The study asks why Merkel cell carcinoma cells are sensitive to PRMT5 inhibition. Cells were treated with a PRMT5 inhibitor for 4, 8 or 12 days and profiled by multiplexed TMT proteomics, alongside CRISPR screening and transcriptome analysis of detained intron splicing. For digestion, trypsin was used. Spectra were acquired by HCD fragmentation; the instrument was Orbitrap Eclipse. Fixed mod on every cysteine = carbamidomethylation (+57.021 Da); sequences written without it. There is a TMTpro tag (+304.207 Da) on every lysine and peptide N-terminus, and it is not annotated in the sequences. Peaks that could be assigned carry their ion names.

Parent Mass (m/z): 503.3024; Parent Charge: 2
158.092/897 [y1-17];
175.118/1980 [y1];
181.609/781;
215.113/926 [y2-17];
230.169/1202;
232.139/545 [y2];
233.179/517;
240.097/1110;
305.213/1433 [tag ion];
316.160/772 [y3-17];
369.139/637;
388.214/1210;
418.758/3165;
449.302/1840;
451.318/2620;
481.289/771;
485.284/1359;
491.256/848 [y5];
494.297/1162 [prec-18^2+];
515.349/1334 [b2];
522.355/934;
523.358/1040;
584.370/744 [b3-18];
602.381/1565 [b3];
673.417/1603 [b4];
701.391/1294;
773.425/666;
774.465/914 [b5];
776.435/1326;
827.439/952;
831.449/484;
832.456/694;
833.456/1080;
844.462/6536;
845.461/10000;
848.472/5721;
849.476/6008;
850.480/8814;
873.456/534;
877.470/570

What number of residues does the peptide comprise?
7 residues long.

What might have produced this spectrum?
PLSATGR, probability 0.99

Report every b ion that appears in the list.
b2, b3, b4 and b5.